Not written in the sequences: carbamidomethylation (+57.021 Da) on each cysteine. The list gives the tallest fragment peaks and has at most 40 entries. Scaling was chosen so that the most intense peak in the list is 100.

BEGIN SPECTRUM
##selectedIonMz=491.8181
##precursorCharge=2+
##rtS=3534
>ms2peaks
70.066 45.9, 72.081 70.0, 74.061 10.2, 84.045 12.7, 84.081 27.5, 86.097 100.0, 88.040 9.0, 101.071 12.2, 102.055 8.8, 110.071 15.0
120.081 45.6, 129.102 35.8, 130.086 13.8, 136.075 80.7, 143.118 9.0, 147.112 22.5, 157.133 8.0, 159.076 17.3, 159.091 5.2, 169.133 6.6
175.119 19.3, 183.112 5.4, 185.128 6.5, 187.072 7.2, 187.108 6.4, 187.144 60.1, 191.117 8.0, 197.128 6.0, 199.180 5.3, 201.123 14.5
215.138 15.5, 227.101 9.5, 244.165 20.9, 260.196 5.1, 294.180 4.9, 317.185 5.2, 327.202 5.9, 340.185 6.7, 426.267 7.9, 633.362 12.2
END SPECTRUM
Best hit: TLAALAVVPK, probability 0.90
PTMs: none
Chemical formula: C46H83N11O12
Calculated mass: 981.6223 Da
Mass error: -0.6 ppm
Neutral mass: 981.622 Da
Peaks accounted for: 147.112 -> y1, 244.165 -> y2, 215.138 -> b2, 129.102 -> y1-H2O, 130.086 -> y1-NH3, 197.128 -> b2-H2O, 74.061 -> a1, 187.144 -> a2, 157.133 -> int. LA-CO, 185.128 -> int. LA, 327.202 -> int. AALA, 70.066 -> P immonium, 72.081 -> V immonium, 84.081 -> K-NH3 immonium, 86.097 -> L/I immonium

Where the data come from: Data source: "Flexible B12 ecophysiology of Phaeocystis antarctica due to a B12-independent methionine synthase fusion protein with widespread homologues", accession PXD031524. Derived from Phaeocystis antarctica. The proteins had been digested by trypsin. Tandem mass spectra were obtained on Q Exactive.